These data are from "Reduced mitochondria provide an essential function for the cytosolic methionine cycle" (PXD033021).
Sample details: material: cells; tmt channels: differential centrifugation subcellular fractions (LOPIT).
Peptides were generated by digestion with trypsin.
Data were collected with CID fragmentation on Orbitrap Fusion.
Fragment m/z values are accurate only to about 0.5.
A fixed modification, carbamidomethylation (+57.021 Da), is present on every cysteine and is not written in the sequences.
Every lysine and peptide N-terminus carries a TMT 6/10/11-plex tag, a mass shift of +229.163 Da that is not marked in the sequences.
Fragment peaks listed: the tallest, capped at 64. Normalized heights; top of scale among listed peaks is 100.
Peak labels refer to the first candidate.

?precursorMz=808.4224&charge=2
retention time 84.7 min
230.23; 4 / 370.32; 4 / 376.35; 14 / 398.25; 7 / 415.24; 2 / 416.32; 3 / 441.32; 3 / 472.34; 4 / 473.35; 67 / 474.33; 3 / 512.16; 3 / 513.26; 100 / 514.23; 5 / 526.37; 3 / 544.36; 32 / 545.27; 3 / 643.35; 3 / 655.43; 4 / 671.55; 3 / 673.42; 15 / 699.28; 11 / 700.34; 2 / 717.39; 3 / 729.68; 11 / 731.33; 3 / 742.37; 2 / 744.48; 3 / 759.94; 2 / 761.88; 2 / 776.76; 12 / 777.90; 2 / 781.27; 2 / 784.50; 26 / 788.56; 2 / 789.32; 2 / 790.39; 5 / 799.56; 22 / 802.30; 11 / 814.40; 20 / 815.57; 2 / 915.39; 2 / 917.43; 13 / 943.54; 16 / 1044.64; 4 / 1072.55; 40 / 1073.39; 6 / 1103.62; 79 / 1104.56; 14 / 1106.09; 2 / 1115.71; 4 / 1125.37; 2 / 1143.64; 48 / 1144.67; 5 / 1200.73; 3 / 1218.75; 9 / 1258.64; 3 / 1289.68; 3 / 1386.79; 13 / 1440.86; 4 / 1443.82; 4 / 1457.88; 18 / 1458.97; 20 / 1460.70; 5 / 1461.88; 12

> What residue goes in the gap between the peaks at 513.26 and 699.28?
The step is 186.02; tryptophan (W) has residue mass 186.08 and matches it.

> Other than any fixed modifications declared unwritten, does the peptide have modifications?
No, none to report.

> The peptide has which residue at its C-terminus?
Lysine, i.e. K.

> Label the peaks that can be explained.
m/z 376.35: y1
m/z 473.35: y2
m/z 544.36: y3
m/z 673.42: y4
m/z 802.30: y5
m/z 917.43: y6
m/z 1103.62: y7
m/z 1218.75: y8
m/z 1289.68: y9
m/z 398.25: b2
m/z 513.26: b3
m/z 699.28: b4
m/z 814.40: b5
m/z 943.54: b6
m/z 1072.55: b7
m/z 1143.64: b8
m/z 526.37: y3-H2O
m/z 655.43: y4-H2O
m/z 784.50: y5-H2O
m/z 1200.73: y8-H2O
m/z 1125.37: b8-H2O
m/z 370.32: a2
m/z 671.55: a4
m/z 915.39: a6
m/z 799.56: precursor-H2O++
m/z 474.33: y2 isotope
m/z 514.23: b3 isotope
m/z 545.27: y3 isotope
m/z 700.34: b4 isotope
m/z 815.57: b5 isotope
m/z 1073.39: b7 isotope
m/z 1104.56: y7 isotope
m/z 1144.67: b8 isotope

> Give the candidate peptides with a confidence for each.
- PADWDEEAPK - 99%